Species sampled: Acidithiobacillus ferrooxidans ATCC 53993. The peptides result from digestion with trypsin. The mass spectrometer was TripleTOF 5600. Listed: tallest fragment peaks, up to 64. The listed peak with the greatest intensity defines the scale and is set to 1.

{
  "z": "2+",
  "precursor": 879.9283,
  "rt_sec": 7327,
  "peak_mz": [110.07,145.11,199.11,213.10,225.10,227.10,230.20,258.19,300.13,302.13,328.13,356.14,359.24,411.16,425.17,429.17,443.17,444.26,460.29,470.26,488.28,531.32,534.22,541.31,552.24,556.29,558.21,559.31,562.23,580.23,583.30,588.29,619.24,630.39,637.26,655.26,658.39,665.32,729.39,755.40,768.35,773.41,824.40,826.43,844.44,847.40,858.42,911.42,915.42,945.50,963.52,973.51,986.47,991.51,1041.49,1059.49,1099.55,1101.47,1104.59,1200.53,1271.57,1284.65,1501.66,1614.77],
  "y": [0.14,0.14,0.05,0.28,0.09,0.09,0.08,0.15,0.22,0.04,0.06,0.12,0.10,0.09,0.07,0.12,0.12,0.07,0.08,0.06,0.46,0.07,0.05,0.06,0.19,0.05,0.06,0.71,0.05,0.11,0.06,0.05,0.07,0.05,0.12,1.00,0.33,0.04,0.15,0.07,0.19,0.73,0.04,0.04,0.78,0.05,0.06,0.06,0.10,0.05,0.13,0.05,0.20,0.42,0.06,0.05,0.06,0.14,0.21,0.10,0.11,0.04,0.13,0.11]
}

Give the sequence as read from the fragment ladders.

With a charge of 2+, the precursor at m/z 879.9283 amounts to 1757.842 Da as a neutral molecule.

y series, C-terminal residue first, counted from water plus a proton (19.018):
y2 213.10: +194.08 = a gap consistent with G + H
y3 300.13: +87.03 = S
y4 429.17: +129.04 = E
y5 558.21: +129.04 = E
y6 655.26: +97.05 = P
y7 768.35: +113.09 = L/I
y8 915.42: +147.07 = F
y9 986.47: +71.05 = A
From the last y ion to the whole peptide (MH+): 772.38 = a gap of unknown composition

The b ions, taken from the N-terminus, build up from a proton (1.007):
b1 258.19: +257.18 = L/I with the terminal +144.10
b2 359.24: +101.05 = T
b3 488.28: +129.04 = E
b4 559.31: +71.03 = A
b5 658.39: +99.08 = V
b6 773.41: +115.02 = D
b7 844.44: +71.03 = A
b8 991.51: +147.07 = F
b9 1104.59: +113.08 = L/I

These steps get as far as (+144.10)-LTEAVDAFLPEES<194.08>, leaving the gaps open. Read L as L or I.

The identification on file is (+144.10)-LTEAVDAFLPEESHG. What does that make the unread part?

The gap of 194.08 is HG, calculated 194.080.
Whole peptide: calculated 1757.859 Da, measured 1757.842.

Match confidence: very strong, 99%
Matched peaks:
  110.07 Imm-H
  213.10 y2
  227.10 internal PE
  230.20 a1
  258.19 b1
  300.13 y3
  356.14 internal PEE
  359.24 b2
  411.16 y4-H2O
  429.17 y4
  443.17 internal PEES
  460.29 a3
  470.26 b3-H2O
  488.28 b3
  531.32 a4
  541.31 b4-H2O
  558.21 y5
  559.31 b4
  580.23 internal PEESH
  630.39 a5
  637.26 y6-H2O
  655.26 y6
  658.39 b5
  755.40 b6-H2O
  768.35 y7
  773.41 b6
  826.43 b7-H2O
  844.44 b7
  915.42 y8
  963.52 a8
  973.51 b8-H2O
  986.47 y9
  991.51 b8
  1101.47 y10
  1104.59 b9
  1200.53 y11
  1271.57 y12
  1501.66 y14